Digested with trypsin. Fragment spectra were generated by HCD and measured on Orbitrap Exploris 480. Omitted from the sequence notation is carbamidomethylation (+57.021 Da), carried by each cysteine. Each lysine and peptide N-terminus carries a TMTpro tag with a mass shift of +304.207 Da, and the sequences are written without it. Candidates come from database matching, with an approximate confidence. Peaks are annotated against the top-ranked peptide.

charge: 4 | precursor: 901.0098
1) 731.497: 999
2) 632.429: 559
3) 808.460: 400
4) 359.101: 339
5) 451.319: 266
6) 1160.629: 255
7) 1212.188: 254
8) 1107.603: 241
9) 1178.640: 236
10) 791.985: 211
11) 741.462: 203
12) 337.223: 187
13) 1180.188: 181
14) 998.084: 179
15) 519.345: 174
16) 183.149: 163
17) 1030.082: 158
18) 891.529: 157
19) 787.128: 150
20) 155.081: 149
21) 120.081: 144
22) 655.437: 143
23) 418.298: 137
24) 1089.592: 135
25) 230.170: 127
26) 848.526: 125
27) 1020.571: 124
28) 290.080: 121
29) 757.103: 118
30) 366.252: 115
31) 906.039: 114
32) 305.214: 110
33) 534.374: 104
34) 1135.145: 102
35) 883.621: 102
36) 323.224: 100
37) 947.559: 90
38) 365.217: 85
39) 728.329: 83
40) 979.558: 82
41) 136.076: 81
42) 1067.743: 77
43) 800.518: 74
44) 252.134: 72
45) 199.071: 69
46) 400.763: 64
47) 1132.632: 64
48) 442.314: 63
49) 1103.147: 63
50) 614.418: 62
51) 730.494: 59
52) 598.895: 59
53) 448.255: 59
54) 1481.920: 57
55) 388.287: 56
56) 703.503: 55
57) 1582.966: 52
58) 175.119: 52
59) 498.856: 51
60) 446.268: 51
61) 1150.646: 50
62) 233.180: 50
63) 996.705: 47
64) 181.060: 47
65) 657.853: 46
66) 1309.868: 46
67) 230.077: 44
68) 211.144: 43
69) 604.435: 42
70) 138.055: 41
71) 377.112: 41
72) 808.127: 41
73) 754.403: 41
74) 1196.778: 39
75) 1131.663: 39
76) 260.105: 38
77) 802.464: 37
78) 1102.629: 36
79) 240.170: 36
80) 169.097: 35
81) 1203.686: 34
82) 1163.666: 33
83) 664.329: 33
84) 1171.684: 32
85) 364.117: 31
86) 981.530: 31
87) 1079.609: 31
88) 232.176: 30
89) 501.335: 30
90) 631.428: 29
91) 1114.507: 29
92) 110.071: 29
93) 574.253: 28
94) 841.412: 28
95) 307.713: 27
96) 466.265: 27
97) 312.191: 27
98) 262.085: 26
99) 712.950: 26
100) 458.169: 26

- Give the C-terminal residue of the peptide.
  Lysine, written K.

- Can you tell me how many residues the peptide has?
  A total of 25 residues.

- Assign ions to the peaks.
  451.319 (y1+); 883.621 (y2+); 442.314 (y2++); 996.705 (y3+); 498.856 (y3++); 1067.743 (y4+); 534.374 (y4++); 1196.778 (y5+); 598.895 (y5++); 1309.868 (y6+); 655.437 (y6++); 712.950 (y7++); 1481.920 (y8+); 741.462 (y8++); 1582.966 (y9+); 791.985 (y9++); 848.526 (y10++); 906.039 (y11++); 979.558 (y12++); 1030.082 (y13++); 1135.145 (y15++); 757.103 (y15+++); 1163.666 (y16++); 1212.188 (y17++); 808.460 (y17+++); 418.298 (b1+); 519.345 (b2+); 632.429 (b3+); 731.497 (b4+); 891.529 (b5+); 1020.571 (b6+); 1107.603 (b7+); 1178.640 (b8+); 947.559 (y12-CH4SO++); 998.084 (y13-CH4SO++); 1103.147 (y15-CH4SO++); 1131.663 (y16-CH4SO++); 1180.188 (y17-CH4SO++); 501.335 (b2-H2O+); 614.418 (b3-H2O+); 1089.592 (b7-H2O+); 1160.629 (b8-H2O+); 604.435 (a3+); 703.503 (a4+); 1079.609 (a7+); 1150.646 (a8+); 155.081 (int PG); 169.097 (int AP); 183.149 (int PI-CO); 211.144 (int PI); 252.134 (int PGP); 260.105 (int VC); 262.085 (int CE-CO); 290.080 (int CE); 312.191 (int PIT); 359.101 (int CES-H2O); 364.117 (int TM[+15.9949]D); 365.217 (int PGPI); 377.112 (int CES); 466.265 (int PGPIT); 574.253 (int PITM[+15.9949]D); 305.214 (tag ion)

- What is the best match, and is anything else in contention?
  1. LTLVCESAPGPITM[+15.9949]DLTGDLEALKK - good

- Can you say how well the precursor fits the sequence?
  We calculate m/z 901.0067, so the error is +3.5 ppm.

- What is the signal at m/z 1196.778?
  The peak at m/z 1196.778 is assigned to y5+, which represents the last 5 residues (EALKK), charge 1+.

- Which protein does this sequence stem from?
  Rho GDP-dissociation inhibitor 2 (ARHGDIB, P52566), residues 72 to 96.

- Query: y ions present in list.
  y1, y2, y3, y4, y5, y6, y7, y8, y9, y10, y11, y12, y13, y15, y16 and y17.